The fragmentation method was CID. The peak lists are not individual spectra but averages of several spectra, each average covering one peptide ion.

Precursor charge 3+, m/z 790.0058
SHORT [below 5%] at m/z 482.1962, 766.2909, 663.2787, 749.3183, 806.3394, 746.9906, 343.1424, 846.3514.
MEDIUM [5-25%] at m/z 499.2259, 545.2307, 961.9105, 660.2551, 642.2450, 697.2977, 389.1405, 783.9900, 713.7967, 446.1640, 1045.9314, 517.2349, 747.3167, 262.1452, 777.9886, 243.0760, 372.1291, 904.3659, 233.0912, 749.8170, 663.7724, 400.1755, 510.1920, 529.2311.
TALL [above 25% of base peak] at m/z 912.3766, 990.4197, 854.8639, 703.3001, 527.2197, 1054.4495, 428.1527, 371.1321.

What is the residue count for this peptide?
Residues: 21.

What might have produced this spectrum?
1) EMQGVDPNATTSENKEEMDSR (0.99)

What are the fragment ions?
a2 (233.09); b2-H2O (243.08); y2 (262.15); b3-H2O (371.13); b3-H2O+i (372.13); b3 (389.14); internal QGVD (400.18); b4-H2O (428.15); b4 (446.16); a5 (517.23); b5-H2O (527.22); b5 (545.23); b6-H2O (642.25); b6 (660.26); y11(2+) (663.28); y11(2+)+i (663.77); y19(3+) (703.30); y12(2+) (713.80); y20(3+) (746.99); y20(3+)+i (747.32); y13(2+) (749.32); y13(2+)+i (749.82); y6 (766.29); p-H2O(3+) (783.99); y14(2+) (806.34); y15-NH3(2+) (846.35); y15(2+) (854.86); y16(2+) (912.38); y17(2+) (961.91); y18(2+) (990.42); y19-NH3(2+) (1045.93); y19(2+) (1054.45)